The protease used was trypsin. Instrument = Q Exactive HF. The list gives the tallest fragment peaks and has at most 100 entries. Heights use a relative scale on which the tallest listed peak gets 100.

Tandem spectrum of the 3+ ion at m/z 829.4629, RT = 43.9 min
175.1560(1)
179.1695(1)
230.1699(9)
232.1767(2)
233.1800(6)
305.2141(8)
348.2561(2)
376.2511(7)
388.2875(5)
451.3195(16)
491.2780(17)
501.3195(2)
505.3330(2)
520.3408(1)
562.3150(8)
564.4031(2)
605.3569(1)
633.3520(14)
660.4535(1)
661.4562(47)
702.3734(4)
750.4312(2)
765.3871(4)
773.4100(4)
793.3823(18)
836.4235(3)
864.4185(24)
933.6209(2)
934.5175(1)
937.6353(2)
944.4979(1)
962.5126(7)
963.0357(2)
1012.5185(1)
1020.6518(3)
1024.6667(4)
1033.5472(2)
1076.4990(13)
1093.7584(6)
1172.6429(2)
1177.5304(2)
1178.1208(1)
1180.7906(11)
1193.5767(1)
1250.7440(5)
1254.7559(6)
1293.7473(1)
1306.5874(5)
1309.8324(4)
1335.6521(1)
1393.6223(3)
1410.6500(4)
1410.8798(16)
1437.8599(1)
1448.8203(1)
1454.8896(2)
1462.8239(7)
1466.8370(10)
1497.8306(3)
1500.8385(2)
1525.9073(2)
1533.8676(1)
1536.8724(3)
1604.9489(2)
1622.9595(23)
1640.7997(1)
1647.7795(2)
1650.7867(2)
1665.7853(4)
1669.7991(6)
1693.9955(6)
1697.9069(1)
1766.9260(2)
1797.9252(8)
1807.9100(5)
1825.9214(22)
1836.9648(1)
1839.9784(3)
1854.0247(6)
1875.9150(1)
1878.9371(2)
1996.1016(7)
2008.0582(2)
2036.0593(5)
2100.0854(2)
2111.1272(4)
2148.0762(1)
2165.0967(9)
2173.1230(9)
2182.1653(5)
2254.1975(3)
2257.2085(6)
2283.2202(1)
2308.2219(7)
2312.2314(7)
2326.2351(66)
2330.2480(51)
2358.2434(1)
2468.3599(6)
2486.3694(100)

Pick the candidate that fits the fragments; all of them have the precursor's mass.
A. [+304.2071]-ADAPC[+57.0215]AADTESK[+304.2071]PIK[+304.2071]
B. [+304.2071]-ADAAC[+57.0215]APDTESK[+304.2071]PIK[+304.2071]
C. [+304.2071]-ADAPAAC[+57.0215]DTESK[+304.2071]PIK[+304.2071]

Candidate B, [+304.2071]-ADAAC[+57.0215]APDTESK[+304.2071]PIK[+304.2071].

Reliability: 99%
Peak identities: 451.3195 = y(1) +K[+304.2071], 564.4031 = y(2) +I, 661.4562 = y(3) +P, 1093.7584 = y(4) +K[+304.2071], 1180.7906 = y(5) +S, 1309.8324 = y(6) +E, 1410.8798 = y(7) +T, 1525.9073 = y(8) +D, 1622.9595 = y(9) +P, 1693.9955 = y(10) +A, 1854.0247 = y(11) +C[+57.0215], 963.0357 = y(12)^2+ +A, 1996.1016 = y(13) +A, 2111.1272 = y(14) +D, 376.2511 = b(1) +[+304.2071]-A, 491.2780 = b(2) +D, 562.3150 = b(3) +A, 633.3520 = b(4) +A, 793.3823 = b(5) +C[+57.0215], 864.4185 = b(6) +A, 1076.4990 = b(8) +PD, 1306.5874 = b(10) +TE, 1393.6223 = b(11) +S, 1825.9214 = b(12) +K[+304.2071], 2036.0593 = b(14) +PI, 1604.9489 = y(9)-H2O, 1807.9100 = b(12)-H2O, 348.2561 = a(1), 605.3569 = a(4), 765.3871 = a(5), 836.4235 = a(6), 1797.9252 = a(12), 2008.0582 = a(14), 2486.3694 = precursor, 520.3408 = int. SK[+304.2071], 750.4312 = int. TESK[+304.2071], 962.5126 = int. PDTESK[+304.2071], 305.2141 = intact tag